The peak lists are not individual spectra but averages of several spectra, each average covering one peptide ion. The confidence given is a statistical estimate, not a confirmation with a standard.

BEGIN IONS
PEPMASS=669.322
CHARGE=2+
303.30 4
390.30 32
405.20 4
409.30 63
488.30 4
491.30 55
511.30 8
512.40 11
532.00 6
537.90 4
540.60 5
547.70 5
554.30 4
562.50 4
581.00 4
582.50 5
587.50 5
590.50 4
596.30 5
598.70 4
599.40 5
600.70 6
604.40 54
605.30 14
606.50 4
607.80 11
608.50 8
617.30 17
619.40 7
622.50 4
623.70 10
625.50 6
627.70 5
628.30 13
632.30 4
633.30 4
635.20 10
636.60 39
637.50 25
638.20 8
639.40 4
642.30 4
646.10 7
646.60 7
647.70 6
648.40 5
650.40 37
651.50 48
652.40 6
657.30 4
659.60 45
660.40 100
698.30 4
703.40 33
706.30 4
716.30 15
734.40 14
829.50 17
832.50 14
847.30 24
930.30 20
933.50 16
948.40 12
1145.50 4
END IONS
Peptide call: AGEM(ox)TEVLTSQR, confident, 99%
Mods: oxidation on M4 | Cleavages seen: 7 of 11 | Protein: SEC14-like protein 3 (Sec14l3, Q9Z1J8)
Annotation:
m/z 303.30: y(2)
m/z 390.30: y(3)
m/z 405.20: b(4)
m/z 488.30: b(5)-H2O
m/z 491.30: y(4)
m/z 604.40: y(5)
m/z 605.30: y(5) iso1
m/z 617.30: b(6)-H2O
m/z 635.20: b(6)
m/z 660.40: precursor-H2O++
m/z 703.40: y(6)
m/z 706.30: a(7)
m/z 716.30: b(7)-H2O
m/z 734.40: b(7)
m/z 829.50: b(8)-H2O
m/z 832.50: y(7)
m/z 847.30: b(8)
m/z 933.50: y(8)
m/z 948.40: b(9)
m/z 1145.50: b(11)-H2O

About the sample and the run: Sample source (organism): Rattus norvegicus. Fragmentation | CID. Low-resolution MS/MS; allow 0.5 m/z on fragment masses.